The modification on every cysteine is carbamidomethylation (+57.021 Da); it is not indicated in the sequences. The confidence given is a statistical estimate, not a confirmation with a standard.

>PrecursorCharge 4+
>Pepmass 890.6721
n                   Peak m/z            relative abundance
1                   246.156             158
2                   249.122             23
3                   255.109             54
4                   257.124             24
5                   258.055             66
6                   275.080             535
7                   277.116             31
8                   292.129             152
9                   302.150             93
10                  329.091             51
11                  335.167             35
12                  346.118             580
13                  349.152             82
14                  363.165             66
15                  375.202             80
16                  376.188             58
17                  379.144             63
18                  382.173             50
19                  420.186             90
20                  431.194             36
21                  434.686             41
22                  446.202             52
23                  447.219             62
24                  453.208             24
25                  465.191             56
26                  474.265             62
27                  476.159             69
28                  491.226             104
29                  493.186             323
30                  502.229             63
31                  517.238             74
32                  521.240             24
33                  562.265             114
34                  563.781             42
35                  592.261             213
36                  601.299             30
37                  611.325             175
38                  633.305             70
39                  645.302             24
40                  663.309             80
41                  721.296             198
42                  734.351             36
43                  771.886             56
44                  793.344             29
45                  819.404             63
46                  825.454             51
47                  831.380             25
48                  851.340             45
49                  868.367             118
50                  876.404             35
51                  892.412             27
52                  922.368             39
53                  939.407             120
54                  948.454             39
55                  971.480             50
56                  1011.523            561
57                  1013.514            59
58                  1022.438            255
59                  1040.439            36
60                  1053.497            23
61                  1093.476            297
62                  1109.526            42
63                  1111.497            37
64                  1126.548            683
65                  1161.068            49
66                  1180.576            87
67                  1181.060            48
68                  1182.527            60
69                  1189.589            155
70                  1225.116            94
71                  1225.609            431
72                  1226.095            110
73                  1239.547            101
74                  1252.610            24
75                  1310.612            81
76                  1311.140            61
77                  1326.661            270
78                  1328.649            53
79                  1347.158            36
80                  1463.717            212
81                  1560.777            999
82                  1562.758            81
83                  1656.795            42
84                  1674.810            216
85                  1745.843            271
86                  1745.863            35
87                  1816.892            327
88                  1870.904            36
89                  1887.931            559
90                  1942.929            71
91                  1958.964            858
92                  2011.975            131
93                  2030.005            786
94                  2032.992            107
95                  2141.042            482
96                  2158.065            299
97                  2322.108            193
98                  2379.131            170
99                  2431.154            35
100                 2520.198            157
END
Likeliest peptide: NCAFVEFATAAGYQAAAAANPHTVN[+0.9840]GETIHVEAR, confident
Modified residues: deamidation on N25; Formula: C154H231N45O51S; Share of listed intensity explained: 82%; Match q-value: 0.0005; Neutral mass: 3558.659 Da; Order not fixed by the main ion series: N1-C2, G26-E27, T28-I29, A33-R34
Assignments: 1560.777 [y14]; 1958.964 [y19]; 2030.005 [y20]; 1126.548 [y10]; 346.118 [b3]; 1011.523 [y9]; 1887.931 [y18]; 275.080 [b2]; 2141.042 [y21-NH3]; 1225.609 [y11]; 1816.892 [y17]; 493.186 [b4]; 2158.065 [y21]; 1093.476 [b10-H2O]; 1326.661 [y12]; 1022.438 [b9-H2O]; 1674.810 [y15]; 592.261 [b5]; 1463.717 [y13]; 721.296 [b6]; 611.325 [y5]; 246.156 [y2]; 2520.198 [y25]; 1189.589 [y23²⁺]; 292.129 [int. YQ]; 2011.975 [y20-H2O]; 939.407 [b8]; 868.367 [b7]; 1239.547 [b12]; 420.186 [int. AGYQ]; 1180.576 [y23-H2O²⁺]; 349.152 [int. GYQ]; 375.202 [y3]; 476.159 [b4-NH3]; 258.055 [b2-NH3]; 363.165 [int. YQA]; 379.144 [int. CAF]; 474.265 [y4]; 1311.140 [y26²⁺]; 1182.527 [b11]; 376.188 [y10³⁺]; 771.886 [y14-H2O²⁺]; 465.191 [a4]; 329.091 [b3-NH3]; 825.454 [y7]; 971.480 [y19-NH3²⁺]; 1161.068 [y22²⁺]; 1181.060 [y23-NH3²⁺]; 851.340 [b7-NH3]; 563.781 [y10²⁺]; 1109.526 [y10-NH3]; 1656.795 [y15-H2O]; 922.368 [b8-NH3]; 1111.497 [b10]; 1040.439 [b9]; 1870.904 [y18-NH3]; 1745.863 [y16]; 2431.154 [y24-H2O]; 277.116 [int. EF]; 257.124 [int. AAN]; 453.208 [int. HTVN[+0.9840]]; 249.122 [int. EF-CO]

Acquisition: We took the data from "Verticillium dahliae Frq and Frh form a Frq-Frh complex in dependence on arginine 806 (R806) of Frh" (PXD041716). Taxon: Verticillium dahliae JR2. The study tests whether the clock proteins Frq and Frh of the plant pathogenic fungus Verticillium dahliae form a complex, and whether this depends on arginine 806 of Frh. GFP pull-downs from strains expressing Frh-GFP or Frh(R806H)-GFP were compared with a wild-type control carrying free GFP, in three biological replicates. Sample details: strain: JR2; material: mycelium; medium: simulated xylem medium; time: 2 days; extract: GFP pull-down eluate. Proteolysis was carried out with trypsin. MS instrument: Q Exactive HF. Fragment peaks have been charge-reduced to 1+ wherever their charge could be determined.